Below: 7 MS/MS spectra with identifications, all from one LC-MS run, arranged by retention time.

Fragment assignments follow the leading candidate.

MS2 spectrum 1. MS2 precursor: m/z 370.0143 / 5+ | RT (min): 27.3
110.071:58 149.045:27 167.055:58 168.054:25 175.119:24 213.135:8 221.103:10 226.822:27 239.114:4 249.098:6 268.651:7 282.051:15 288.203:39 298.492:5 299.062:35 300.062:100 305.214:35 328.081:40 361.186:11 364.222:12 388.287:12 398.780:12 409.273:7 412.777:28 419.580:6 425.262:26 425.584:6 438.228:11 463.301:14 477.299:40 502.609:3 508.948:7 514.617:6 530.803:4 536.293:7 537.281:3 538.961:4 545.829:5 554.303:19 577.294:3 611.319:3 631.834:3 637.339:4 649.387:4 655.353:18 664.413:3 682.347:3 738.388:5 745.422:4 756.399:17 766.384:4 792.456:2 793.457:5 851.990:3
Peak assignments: 175.119 is y1, 288.203 is y2, 425.262 is y3, 213.135 is y3^2, 554.303 is y4, 655.353 is y5, 756.399 is y6, 298.492 is y7^3, 412.777 is b2^2, 477.299 is b3^2, 545.829 is b4^2, 364.222 is b4^3, 536.293 is y4-H2O, 537.281 is y4-NH3, 268.651 is y4-H2O^2, 637.339 is y5-H2O, 738.388 is y6-H2O, 438.228 is y7-H2O^2, 110.071 is immonium H, 305.214 is intact tag
Candidate: [TMTpro]-SK[TMTpro]EHTTEHLR - 99%

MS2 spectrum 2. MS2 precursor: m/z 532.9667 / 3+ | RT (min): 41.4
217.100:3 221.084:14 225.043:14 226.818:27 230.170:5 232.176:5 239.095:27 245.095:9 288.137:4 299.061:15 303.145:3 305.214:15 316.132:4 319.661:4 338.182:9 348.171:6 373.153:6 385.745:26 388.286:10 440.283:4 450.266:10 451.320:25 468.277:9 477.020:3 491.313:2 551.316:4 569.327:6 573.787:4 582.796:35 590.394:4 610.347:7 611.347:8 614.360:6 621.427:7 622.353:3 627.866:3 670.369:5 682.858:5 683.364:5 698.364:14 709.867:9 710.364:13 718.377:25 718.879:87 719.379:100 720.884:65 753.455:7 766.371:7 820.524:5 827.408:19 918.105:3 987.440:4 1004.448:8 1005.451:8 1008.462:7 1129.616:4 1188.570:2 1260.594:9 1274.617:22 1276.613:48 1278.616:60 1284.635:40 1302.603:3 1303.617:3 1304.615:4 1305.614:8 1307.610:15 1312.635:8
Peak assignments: 451.320 is y1, 385.745 is y3^2, 450.266 is y4^2, 1129.616 is y6, 468.277 is b1, 569.327 is b2, 698.364 is b3, 827.408 is b4, 573.787 is b6^2, 590.394 is y2-NH3, 753.455 is y3-NH3, 551.316 is b2-H2O, 440.283 is a1, 670.369 is a3, 305.214 is intact tag
Candidate: [TMTpro]-YTEEYRK[TMTpro] - 90%

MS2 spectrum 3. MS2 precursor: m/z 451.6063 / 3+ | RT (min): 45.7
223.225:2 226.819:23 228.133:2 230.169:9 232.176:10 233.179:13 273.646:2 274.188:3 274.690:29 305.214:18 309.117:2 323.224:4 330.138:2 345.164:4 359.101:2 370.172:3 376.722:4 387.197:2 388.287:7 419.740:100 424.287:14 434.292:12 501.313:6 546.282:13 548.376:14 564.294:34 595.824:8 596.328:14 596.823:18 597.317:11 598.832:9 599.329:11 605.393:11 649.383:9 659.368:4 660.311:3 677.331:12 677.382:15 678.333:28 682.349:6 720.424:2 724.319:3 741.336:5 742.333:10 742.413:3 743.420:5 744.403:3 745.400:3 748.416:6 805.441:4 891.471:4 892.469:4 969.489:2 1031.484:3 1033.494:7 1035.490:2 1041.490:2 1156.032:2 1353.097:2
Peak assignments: 548.376 is y2, 274.690 is y2^2, 605.393 is y3, 564.294 is b3, 677.382 is b4, 748.416 is b5, 805.441 is b6, 434.292 is y1-NH3, 546.282 is b3-H2O, 659.368 is b4-H2O, 649.383 is a4, 720.424 is a5, 305.214 is intact tag
Candidate: [TMTpro]-DGSLAGPK[TMTpro] - 90%

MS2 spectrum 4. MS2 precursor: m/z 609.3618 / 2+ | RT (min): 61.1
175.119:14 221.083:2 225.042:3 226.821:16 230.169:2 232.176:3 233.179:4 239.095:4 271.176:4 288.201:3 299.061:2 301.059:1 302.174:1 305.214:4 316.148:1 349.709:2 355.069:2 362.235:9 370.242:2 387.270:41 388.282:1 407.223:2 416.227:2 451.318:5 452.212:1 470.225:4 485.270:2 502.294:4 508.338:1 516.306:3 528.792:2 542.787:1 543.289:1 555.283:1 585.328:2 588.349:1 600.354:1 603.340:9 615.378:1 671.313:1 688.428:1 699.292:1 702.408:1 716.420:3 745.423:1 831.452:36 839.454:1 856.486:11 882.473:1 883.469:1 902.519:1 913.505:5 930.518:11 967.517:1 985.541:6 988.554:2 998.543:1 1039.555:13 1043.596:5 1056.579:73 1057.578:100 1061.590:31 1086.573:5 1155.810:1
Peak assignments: 175.119 is y1, 288.201 is y2, 387.270 is y3, 502.294 is y4, 615.378 is y5, 702.408 is y6, 856.486 is y8, 362.235 is b1, 516.306 is b3, 603.340 is b4, 716.420 is b5, 831.452 is b6, 930.518 is b7, 1043.596 is b8, 271.176 is y2-NH3, 370.242 is y3-NH3, 485.270 is y4-NH3, 839.454 is y8-NH3, 585.328 is b4-H2O, 688.428 is a5, 902.519 is a7, 600.354 is precursor-H2O^2, 316.148 is internal-SLD, 470.225 is internal-PGSLD, 305.214 is intact tag
Candidate: [TMTpro]-GPGSLDVLR - 99%

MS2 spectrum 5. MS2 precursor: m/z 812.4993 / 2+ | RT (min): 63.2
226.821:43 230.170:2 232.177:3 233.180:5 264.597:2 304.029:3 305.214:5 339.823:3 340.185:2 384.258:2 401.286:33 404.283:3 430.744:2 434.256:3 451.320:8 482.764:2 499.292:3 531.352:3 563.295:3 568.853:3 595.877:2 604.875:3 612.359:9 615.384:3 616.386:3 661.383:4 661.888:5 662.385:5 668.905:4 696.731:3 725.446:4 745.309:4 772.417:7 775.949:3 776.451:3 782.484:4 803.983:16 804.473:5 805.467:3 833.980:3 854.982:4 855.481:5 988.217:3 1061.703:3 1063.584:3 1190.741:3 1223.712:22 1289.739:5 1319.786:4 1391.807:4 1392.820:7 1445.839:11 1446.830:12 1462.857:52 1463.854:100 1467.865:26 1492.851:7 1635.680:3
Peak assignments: 401.286 is y3, 1061.703 is y6, 531.352 is y6^2, 1190.741 is y7, 595.877 is y7^2, 434.256 is b1, 563.295 is b2, 1223.712 is b5, 612.359 is b5^2, 668.905 is b6^2, 725.446 is b7^2, 384.258 is y3-NH3, 499.292 is y4-NH3, 803.983 is precursor-NH3^2, 305.214 is intact tag
Candidate: [TMTpro]-EEK[TMTpro]LDILR - 85%

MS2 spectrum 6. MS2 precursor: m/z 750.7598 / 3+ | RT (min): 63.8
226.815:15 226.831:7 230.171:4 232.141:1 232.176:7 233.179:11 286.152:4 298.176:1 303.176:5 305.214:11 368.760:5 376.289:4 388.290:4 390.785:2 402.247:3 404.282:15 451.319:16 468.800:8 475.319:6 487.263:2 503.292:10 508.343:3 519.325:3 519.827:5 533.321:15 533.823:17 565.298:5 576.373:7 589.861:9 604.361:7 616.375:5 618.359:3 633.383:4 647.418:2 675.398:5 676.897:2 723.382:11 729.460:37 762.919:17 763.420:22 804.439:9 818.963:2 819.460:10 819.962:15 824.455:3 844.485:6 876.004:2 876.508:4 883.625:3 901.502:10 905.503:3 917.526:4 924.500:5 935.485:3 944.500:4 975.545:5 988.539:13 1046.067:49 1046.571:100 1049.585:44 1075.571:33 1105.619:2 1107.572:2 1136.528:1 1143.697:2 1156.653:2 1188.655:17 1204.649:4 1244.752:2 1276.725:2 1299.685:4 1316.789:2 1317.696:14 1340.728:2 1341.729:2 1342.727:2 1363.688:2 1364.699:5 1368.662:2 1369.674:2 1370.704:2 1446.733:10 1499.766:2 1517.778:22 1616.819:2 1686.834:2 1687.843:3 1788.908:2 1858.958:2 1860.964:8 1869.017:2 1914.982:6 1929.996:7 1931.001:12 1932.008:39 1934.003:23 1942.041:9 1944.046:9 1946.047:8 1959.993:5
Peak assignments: 451.319 is y1, 883.625 is y2, 1143.697 is y4, 1244.752 is y5, 404.282 is b1, 475.319 is b2, 604.361 is b3, 675.398 is b4, 804.439 is b5, 935.485 is b6, 1107.572 is b8, 376.289 is a1, 305.214 is intact tag
Candidate: [TMTpro]-VAEAEMATMEK[TMTpro]K[TMTpro] - 90%

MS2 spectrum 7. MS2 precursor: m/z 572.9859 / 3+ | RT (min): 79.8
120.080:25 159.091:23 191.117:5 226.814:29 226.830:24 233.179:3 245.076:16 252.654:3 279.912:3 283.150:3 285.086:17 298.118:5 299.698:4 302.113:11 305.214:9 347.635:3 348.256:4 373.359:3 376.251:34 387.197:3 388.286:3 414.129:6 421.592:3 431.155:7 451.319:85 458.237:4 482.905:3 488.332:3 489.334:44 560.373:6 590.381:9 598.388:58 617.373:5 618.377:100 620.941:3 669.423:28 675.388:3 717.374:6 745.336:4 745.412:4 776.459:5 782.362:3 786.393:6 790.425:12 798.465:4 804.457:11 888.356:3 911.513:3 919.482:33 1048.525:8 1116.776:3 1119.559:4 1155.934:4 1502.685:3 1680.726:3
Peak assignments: 451.319 is y1, 598.388 is y2, 299.698 is y2^2, 669.423 is y3, 798.465 is y4, 376.251 is b1, 489.334 is b2, 618.377 is b3, 804.457 is b4, 919.482 is b5, 1048.525 is b6, 1119.559 is b7, 348.256 is a1, 590.381 is a3, 776.459 is a4, 245.076 is internal-DE, 302.113 is internal-WD, 431.155 is internal-EWD, 120.080 is immonium F, 159.091 is immonium W, 305.214 is intact tag
Candidate: [TMTpro]-AIEWDEAFK[TMTpro] - 99%

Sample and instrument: Digestion enzyme: trypsin. Analysis was carried out on Orbitrap Fusion Lumos.